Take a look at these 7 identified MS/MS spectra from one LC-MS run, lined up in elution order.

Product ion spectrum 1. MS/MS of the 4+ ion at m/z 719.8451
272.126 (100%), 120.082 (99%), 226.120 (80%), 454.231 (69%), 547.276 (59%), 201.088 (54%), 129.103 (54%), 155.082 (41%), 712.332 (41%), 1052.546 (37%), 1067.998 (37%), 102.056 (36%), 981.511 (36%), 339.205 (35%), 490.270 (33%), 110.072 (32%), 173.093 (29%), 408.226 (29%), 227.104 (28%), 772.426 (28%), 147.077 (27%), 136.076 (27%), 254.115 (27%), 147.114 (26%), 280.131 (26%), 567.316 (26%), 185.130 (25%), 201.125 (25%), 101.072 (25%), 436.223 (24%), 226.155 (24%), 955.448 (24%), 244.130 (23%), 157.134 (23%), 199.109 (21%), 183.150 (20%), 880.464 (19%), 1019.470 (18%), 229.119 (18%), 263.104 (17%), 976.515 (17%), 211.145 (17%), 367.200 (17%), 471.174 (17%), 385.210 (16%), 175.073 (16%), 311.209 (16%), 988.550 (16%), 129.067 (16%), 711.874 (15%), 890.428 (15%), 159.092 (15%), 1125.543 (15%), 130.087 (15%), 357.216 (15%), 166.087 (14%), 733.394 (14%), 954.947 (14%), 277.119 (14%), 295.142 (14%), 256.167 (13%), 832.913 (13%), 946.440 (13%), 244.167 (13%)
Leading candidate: SSPGALDLPEEDFQEHFGFPKPSTDK at M+1
Confidence: high
Calculated mass: 2874.3348 Da | Protein: Thiosulfate sulfurtransferase (CAALFM_CR07020WA, A0A1D8PTD8) | Location: 111-136
Assigned peaks: 101.072 [imm Q] | 102.056 [imm E] | 110.072 [imm H] | 120.082 [imm F] | 129.103 [y1-H2O] | 130.087 [y1-NH3] | 147.077 [a2] | 147.114 [y1] | 173.093 [y3-H2O²⁺] | 175.073 [b2] | 226.120 [internal-PGA] | 244.130 [a3] | 254.115 [b3-H2O] | 272.126 [b3] | 339.205 [internal-PGAL] | 454.231 [internal-PGALD] | 471.174 [internal-PEED] | 547.276 [y5] | 567.316 [internal-PGALDL] | 712.332 [y18³⁺] | 772.426 [y7] | 832.913 [y14²⁺] | 890.428 [y15²⁺] | 946.440 [y16-NH3²⁺] | 954.947 [y16²⁺] | 955.448 [y16²⁺ iso1] | 976.515 [y9] | 1019.470 [y17²⁺] | 1067.998 [y18²⁺]

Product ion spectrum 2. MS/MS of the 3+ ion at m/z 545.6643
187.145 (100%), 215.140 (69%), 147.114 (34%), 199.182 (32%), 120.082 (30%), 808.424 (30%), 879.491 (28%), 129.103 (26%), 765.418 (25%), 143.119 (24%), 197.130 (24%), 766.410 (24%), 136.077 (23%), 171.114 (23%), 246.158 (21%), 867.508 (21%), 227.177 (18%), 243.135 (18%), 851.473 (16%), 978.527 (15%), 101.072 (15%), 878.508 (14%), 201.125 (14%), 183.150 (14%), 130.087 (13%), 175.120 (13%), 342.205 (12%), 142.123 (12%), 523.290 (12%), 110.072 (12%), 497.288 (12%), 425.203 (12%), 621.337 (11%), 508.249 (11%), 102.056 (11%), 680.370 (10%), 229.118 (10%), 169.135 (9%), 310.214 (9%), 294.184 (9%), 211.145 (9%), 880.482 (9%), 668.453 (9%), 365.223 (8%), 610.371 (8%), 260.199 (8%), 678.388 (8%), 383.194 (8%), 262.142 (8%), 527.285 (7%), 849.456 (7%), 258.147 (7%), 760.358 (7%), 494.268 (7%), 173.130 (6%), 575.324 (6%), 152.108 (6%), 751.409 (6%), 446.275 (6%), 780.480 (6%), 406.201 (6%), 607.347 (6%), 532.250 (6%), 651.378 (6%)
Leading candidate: QEGLIIISGIIHNVK at M+1
Confidence: high
Calculated mass: 1632.9563 Da | Protein: Acyl-CoA desaturase (OLE1, Q5A747) | Location: 401-415
Assigned peaks: 101.072 [a1] | 102.056 [imm E] | 110.072 [imm H] | 129.103 [y1-H2O] | 130.087 [y1-NH3] | 147.114 [y1] | 497.288 [y4] | 523.290 [b5-H2O] | 610.371 [y5] | 780.480 [y7] | 867.508 [y8]

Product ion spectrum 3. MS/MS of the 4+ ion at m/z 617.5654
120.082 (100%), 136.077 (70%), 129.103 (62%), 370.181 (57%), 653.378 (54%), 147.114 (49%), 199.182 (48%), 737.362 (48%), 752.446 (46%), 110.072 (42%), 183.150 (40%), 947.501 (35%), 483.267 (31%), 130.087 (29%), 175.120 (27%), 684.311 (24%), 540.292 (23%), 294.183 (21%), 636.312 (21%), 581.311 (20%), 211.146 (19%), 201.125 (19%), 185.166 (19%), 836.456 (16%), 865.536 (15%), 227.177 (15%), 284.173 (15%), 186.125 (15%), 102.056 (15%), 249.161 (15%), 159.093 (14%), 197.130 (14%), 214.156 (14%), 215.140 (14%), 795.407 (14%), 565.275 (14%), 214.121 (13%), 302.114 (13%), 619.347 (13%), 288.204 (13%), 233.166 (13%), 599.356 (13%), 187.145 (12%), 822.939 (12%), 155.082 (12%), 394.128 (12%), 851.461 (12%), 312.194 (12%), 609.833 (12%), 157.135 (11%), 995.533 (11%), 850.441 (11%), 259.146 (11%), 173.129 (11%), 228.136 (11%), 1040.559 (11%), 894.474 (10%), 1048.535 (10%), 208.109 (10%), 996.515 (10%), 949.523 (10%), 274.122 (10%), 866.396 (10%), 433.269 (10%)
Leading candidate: QPPITFELYDDVTPITAENFR at M+1
Confidence: high
Calculated mass: 2465.2115 Da | Protein: Peptidyl-prolyl cis-trans isomerase (CPR3, Q5ALM6) | Location: 40-60
Assigned peaks: 102.056 [imm E] | 120.082 [imm F] | 136.077 [imm Y] | 175.120 [y1] | 208.109 [b2-H2O] | 294.183 [internal-PIT-H2O] | 312.194 [internal-PIT] | 394.128 [internal-YDD] | 565.275 [y4] | 636.312 [y5] | 737.362 [y6] | 795.407 [b7-H2O] | 850.441 [y7] | 947.501 [y8] | 1048.535 [y9]

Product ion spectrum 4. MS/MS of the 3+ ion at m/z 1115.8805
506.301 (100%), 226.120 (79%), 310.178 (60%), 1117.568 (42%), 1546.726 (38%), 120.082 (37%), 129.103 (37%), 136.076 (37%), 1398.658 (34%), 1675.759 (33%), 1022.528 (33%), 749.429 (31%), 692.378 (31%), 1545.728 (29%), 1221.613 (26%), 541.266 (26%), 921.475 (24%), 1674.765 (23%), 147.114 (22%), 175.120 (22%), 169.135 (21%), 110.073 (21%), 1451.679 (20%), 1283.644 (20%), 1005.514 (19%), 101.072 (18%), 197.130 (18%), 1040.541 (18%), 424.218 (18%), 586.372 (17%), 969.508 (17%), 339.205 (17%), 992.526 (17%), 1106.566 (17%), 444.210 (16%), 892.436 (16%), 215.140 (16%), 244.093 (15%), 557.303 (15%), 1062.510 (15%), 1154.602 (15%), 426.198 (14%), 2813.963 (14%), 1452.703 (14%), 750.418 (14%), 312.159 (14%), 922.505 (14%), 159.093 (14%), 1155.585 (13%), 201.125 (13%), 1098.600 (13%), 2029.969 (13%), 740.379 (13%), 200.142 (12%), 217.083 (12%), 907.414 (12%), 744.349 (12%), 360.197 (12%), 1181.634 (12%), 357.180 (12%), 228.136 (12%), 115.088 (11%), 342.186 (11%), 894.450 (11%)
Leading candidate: YGLTFVNNIPTPQISDMTEDNATQWPVYK at M+3
Confidence: high
Calculated mass: 3341.5914 Da | Protein: TauD/TfdA-like domain-containing protein (CAALFM_C704310CA, A0A1D8PRK5) | Location: 158-186
Assigned peaks: 101.072 [imm Q] | 120.082 [imm F] | 129.103 [y1-H2O] | 136.076 [imm Y] | 147.114 [y1] | 159.093 [imm W] | 310.178 [y2] | 339.205 [internal-PQI] | 424.218 [internal-PTPQ] | 444.210 [internal-QISD] | 506.301 [y4] | 541.266 [internal-PQISD] | 692.378 [y5] | 892.436 [b8-NH3] | 921.475 [y7] | 992.526 [y8] | 1005.514 [b9-NH3] | 1022.528 [b9] | 1106.566 [y9] | 1221.613 [y10] | 1451.679 [y12]

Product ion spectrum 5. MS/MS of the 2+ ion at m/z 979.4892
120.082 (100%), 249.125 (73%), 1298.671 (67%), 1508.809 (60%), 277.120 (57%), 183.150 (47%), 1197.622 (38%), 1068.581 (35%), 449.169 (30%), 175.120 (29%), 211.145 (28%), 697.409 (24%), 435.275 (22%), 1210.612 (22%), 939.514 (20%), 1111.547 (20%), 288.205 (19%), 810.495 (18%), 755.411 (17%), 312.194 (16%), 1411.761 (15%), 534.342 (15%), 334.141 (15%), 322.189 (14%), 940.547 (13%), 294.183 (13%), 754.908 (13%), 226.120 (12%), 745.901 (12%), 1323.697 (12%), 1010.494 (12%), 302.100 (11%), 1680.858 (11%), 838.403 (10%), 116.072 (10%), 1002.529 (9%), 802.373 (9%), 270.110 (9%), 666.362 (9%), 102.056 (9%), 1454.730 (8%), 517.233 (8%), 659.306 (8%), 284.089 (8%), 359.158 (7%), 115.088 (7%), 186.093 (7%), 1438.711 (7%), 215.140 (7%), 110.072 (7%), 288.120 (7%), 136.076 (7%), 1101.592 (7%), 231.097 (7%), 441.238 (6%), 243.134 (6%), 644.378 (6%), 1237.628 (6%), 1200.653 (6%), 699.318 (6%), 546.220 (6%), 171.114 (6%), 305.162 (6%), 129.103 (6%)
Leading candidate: FEGDPLTEEELYVLFR at M+1
Confidence: very high
Calculated mass: 1955.9517 Da
Assigned peaks: 102.056 [imm E] | 120.082 [imm F] | 136.076 [imm Y] | 175.120 [y1] | 183.150 [internal-PL-CO] | 211.145 [internal-PL] | 215.140 [internal-LT] | 231.097 [internal-TE] | 243.134 [internal-EL] | 249.125 [a2] | 270.110 [internal-GDP] | 277.120 [b2] | 284.089 [internal-EGD-H2O] | 294.183 [internal-PLT-H2O] | 302.100 [internal-EGD] | 305.162 [y2-NH3] | 312.194 [internal-PLT] | 322.189 [y2] | 334.141 [b3] | 435.275 [y3] | 441.238 [internal-PLTE] | 449.169 [b4] | 534.342 [y4] | 546.220 [b5] | 659.306 [b6] | 697.409 [y5] | 745.901 [y12-H2O²⁺] | 754.908 [y12²⁺] | 755.411 [y12²⁺ iso1] | 810.495 [y6] | 1068.581 [y8] | 1197.622 [y9] | 1298.671 [y10] | 1411.761 [y11] | 1508.809 [y12] | 1680.858 [y14]

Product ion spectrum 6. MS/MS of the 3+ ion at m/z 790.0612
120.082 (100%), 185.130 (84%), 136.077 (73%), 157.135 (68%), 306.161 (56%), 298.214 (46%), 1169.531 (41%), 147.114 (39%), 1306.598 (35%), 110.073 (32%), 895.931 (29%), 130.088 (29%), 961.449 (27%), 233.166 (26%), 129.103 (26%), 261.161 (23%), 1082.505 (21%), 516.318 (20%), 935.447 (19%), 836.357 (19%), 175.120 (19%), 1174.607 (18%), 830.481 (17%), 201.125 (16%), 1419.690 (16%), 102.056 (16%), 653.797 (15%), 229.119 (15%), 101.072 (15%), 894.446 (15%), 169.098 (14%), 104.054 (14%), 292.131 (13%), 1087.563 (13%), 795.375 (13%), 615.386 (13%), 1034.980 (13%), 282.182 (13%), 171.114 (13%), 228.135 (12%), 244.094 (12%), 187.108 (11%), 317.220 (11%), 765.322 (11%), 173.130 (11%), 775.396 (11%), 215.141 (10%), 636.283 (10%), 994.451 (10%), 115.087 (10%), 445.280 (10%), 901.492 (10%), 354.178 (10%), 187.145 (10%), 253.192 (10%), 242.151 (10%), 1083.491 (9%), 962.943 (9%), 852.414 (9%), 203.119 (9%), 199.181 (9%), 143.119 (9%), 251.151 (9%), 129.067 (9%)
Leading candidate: ALLFMGAGSVIHSFVAESQDMR at M+2
Confidence: very high
Calculated mass: 2365.1559 Da | Protein: NADH-ubiquinone oxidoreductase chain 5 (NAD5, Q9B8C9) | Location: 292-313
Assigned peaks: 101.072 [imm Q] | 102.056 [imm E] | 104.054 [imm M] | 110.073 [imm H] | 120.082 [imm F] | 129.067 [internal-GA] | 143.119 [internal-VA-CO] | 157.135 [a2] | 169.098 [internal-SV-H2O] | 171.114 [internal-VA] | 175.120 [y1] | 185.130 [b2] | 187.108 [internal-SV] | 233.166 [internal-LF-CO] | 244.094 [internal-QD] | 251.151 [internal-IH] | 261.161 [internal-LF] | 298.214 [b3] | 306.161 [y2] | 445.280 [b4] | 636.283 [y5] | 653.797 [y11²⁺] | 765.322 [y6] | 836.357 [y7] | 895.931 [y17²⁺] | 935.447 [y8] | 961.449 [y18²⁺] | 1034.980 [y19²⁺] | 1082.505 [y9] | 1169.531 [y10] | 1306.598 [y11] | 1419.690 [y12]

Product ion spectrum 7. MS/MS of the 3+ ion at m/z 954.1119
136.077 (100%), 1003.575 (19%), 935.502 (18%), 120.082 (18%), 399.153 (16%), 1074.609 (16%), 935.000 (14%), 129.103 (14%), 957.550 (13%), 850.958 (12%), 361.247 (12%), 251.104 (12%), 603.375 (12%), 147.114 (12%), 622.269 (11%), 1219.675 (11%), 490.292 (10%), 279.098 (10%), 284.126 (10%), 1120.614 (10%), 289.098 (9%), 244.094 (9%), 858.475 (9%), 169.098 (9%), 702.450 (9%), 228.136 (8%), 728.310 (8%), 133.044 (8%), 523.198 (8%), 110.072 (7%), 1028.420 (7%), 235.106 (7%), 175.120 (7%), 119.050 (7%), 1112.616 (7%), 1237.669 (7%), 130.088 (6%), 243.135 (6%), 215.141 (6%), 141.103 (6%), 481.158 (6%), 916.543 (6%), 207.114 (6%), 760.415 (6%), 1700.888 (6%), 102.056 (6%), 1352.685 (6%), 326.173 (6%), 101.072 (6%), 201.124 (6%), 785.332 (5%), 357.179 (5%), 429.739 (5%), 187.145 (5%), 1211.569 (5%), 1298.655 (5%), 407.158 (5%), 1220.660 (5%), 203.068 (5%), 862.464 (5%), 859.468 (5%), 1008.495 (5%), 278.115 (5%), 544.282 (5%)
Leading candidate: FSC[Carbamidomethyl]QVYNELSDYDYASDVVLETLK at M+2
Confidence: very high
Calculated mass: 2857.3004 Da | Protein: Aminotransferase class V domain-containing protein (CAALFM_C102970WA, A0A1D8PCX5) | Location: 386-409
Assigned peaks: 101.072 [imm Q] | 102.056 [imm E] | 120.082 [imm F] | 129.103 [y1-H2O] | 130.088 [y1-NH3] | 133.044 [imm C(cam)] | 136.077 [imm Y] | 147.114 [y1] | 187.145 [internal-TL-CO] | 201.124 [internal-LS] | 203.068 [internal-SD] | 207.114 [a2] | 215.141 [internal-TL] | 228.136 [internal-QV] | 235.106 [b2] | 243.135 [internal-EL] | 244.094 [internal-NE] | 251.104 [internal-DY-CO] | 278.115 [internal-YN] | 279.098 [internal-DY] | 289.098 [internal-C[Carbamidomethyl]Q] | 357.179 [internal-NEL] | 361.247 [y3] | 407.158 [internal-YNE] | 481.158 [internal-SDYD] | 490.292 [y4] | 523.198 [b4] | 603.375 [y5] | 622.269 [b5] | 702.450 [y6] | 785.332 [b6] | 916.543 [y8] | 1003.575 [y9] | 1028.420 [b8] | 1074.609 [y10] | 1219.675 [y11-H2O] | 1220.660 [y11-NH3] | 1237.669 [y11] | 1352.685 [y12]

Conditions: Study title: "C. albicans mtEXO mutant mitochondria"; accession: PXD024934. Material from Candida albicans was analysed. The protein sample was treated with trypsin for digestion. Peptides were fragmented with HCD and the spectra were recorded on LTQ Orbitrap Elite.